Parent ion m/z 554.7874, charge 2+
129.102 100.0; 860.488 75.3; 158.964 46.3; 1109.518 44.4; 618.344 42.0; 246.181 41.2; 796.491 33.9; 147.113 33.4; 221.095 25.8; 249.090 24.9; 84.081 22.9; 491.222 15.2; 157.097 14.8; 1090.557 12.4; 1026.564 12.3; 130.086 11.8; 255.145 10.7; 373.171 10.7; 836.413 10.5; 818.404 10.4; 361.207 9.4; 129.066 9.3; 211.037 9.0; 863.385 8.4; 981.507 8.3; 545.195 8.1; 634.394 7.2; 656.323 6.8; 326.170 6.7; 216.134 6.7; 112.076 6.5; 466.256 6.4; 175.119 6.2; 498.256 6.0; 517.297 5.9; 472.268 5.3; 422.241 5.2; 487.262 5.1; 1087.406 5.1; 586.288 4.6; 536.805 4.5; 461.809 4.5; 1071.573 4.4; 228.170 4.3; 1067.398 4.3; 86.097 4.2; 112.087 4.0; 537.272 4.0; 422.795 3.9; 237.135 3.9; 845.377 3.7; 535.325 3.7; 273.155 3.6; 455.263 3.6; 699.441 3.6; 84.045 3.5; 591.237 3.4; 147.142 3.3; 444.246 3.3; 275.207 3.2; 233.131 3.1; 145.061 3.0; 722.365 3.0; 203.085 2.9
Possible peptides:
1. GSKW(+31.99)TGVDVK - 90%
Chemical formula: C48H77N13O17; Precursor mass error: +3.8 ppm; Intensity explained: 42%; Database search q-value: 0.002; From protein: Thermosome subunit (ths, A0A2K5ANY4); Location: 478-487
Fragment matches:
147.113,y1+
246.181,y2+
361.207,y3+
517.297,y5+
618.344,y6+
836.413,y7+
145.061,b2+
273.155,b3+
491.222,b4+
863.385,b8+
129.102,y1-H2O+
130.086,y1-NH3+
228.170,y2-H2O+
818.404,y7-H2O+
255.145,b3-H2O+
845.377,b8-H2O+
373.171,internal TGVD
84.081,imm. K-NH3

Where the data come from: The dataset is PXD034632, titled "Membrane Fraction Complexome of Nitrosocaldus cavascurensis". The sample originates from Candidatus Nitrosocaldus cavascurensis. The study investigates the subunit composition of the archaeal ammonia monooxygenase (AMO) complex using blue-native PAGE complexome profiling of membrane protein complexes. This dataset covers the thermophilic ammonia-oxidizing archaeon Nitrosocaldus cavascurensis, grown as a bioreactor batch culture; selected gel bands from one membrane preparation were analysed by mass spectrometry. Conditions of this sample: material: cell membrane fraction; medium: freshwater medium with 1 mM ammonium chloride and 1 mM pyruvate; setting: bioreactor batch culture at 68 °C, pH 7.0; extract: n-dodecyl-beta-D-maltoside solubilized membrane proteins, blue-native PAGE gel bands. Digested with trypsin. Instrument for these spectra: Q Exactive HF. Fragments with a clear isotope pattern were recalculated as singly charged ions.